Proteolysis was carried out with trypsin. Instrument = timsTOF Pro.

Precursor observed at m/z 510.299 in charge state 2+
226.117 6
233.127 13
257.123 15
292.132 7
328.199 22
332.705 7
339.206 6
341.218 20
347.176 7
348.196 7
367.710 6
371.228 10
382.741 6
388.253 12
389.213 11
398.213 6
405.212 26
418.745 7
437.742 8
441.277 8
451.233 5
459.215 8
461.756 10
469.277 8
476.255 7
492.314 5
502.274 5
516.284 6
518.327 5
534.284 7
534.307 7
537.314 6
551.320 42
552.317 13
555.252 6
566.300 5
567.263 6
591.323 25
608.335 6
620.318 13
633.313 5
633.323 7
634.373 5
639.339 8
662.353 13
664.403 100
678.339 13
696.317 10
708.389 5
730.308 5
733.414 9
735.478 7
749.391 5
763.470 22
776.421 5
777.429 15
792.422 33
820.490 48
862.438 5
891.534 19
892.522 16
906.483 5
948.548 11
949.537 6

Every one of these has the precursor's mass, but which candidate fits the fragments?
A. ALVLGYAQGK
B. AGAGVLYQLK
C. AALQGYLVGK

AGAGVLYQLK, option B. Matching the b and y ions to the spectrum gives 2 for A, 10 for B and 1 for C.

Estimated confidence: confident, 99%
Fragment ions:
388.253 → y(3)
551.320 → y(4)
664.403 → y(5)
332.705 → y(5) 2+
763.470 → y(6)
820.490 → y(7)
891.534 → y(8)
948.548 → y(9)
257.123 → b(4)
469.277 → b(6)
371.228 → y(3)-NH3
534.284 → y(4)-NH3
341.218 → internal AGVL
405.212 → internal LYQ